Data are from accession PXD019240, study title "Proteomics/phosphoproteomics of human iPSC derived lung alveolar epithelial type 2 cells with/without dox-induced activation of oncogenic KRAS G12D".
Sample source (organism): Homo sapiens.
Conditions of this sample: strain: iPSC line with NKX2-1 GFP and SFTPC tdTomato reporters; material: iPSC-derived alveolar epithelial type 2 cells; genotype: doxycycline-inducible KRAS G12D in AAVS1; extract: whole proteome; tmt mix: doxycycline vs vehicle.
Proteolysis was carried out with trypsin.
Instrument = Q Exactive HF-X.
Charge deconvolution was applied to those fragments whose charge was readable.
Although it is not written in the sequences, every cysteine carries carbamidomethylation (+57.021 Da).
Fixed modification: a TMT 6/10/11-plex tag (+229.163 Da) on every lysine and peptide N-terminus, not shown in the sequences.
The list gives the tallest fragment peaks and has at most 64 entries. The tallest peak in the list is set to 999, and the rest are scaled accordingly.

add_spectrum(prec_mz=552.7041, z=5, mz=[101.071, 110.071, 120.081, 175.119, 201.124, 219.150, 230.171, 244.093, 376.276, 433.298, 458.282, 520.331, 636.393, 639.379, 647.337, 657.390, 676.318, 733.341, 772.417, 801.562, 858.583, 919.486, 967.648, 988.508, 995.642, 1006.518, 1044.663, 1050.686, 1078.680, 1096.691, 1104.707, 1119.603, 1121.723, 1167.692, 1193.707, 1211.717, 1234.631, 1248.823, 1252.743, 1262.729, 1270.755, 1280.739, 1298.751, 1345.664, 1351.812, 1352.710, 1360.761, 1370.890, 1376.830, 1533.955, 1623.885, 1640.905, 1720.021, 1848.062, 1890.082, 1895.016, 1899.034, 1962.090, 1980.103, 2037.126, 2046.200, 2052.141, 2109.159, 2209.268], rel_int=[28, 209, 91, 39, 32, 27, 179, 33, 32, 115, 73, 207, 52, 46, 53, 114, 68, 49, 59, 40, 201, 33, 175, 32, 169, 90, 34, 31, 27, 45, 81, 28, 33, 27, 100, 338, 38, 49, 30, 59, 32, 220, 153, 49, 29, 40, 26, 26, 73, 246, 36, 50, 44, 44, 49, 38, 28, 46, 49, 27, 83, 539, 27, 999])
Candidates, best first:
- TLKGHTDSVQDISFDHSGK, probability 0.99
Calculated mass: 2758.4858 Da | Intensity explained: 49% | Bonds covered: 15 of 18 | Protein's organism: Homo sapiens
Peak identities: 1211.717 -> b7, 1280.739 -> b8-H2O, 110.071 -> imm(H), 520.331 -> y3, 858.583 -> b4, 230.171 -> tag ion, 967.648 -> a5, 995.642 -> b5, 1298.751 -> b8, 433.298 -> y2, 657.390 -> y4, 1193.707 -> b7-H2O, 120.081 -> imm(F), 1006.518 -> y7, 772.417 -> y5, 1640.905 -> b11, 1345.664 -> y10-NH3, 639.379 -> y4-H2O, 1096.691 -> b6, 801.562 -> b3, 1234.631 -> y9, 1623.885 -> b11-NH3, 244.093 -> QD internal, 919.486 -> y6, 201.124 -> IS internal, 988.508 -> y7-H2O, 1270.755 -> a8, 376.276 -> y1, 1119.603 -> y8, 101.071 -> imm(Q), 1078.680 -> b6-H2O